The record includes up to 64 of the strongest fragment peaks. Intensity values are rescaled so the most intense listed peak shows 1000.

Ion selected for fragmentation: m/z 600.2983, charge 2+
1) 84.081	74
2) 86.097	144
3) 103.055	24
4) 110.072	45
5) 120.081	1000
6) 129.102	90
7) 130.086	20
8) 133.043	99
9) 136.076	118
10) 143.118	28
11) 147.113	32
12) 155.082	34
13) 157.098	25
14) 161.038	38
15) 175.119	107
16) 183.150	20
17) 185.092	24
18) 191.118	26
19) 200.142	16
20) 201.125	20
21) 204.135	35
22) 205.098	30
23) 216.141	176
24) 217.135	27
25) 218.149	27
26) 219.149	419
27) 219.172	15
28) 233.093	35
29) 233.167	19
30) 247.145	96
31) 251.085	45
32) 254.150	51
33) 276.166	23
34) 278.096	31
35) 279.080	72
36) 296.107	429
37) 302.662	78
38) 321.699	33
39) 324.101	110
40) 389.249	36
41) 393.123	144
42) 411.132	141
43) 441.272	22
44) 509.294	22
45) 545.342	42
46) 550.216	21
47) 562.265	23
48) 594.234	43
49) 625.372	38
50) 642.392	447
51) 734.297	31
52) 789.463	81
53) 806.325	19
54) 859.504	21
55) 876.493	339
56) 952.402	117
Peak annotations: imm. L/I at 86.097, imm. F at 120.081, int(GV-CO) at 129.102, a1 at 133.043, imm. Y at 136.076, int(PG) at 155.082, int(GV) at 157.098, y1 at 175.119, int(PGV) at 254.150, y2 at 276.166, a2 at 296.107, y6++ at 321.699, b2 at 324.101, y3 at 389.249, b3-H2O at 393.123, b3 at 411.132, y5 at 545.342, y6-NH3 at 625.372, y6 at 642.392, y7 at 789.463, y8 at 876.493
Assignment: C[+57.0215]YSFPGVITR, 99%
Elemental formula: C54H82N14O15S; Calculated mass: 1198.5805 Da; Precursor mass error: +1.3 ppm; Source protein: Isocitrate dehydrogenase NAD (EmuJ_000537000, A0A068Y0S5); Location: 157-166

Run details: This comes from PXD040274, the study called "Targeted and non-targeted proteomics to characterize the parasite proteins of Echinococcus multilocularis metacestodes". Organism of origin: Echinococcus multilocularis. Recorded for this sample: material: metacestode vesicle tissue; method: nanoLC C18, Q Exactive, data-dependent label-free. The protein sample was treated with trypsin for digestion. The fragments were produced by HCD.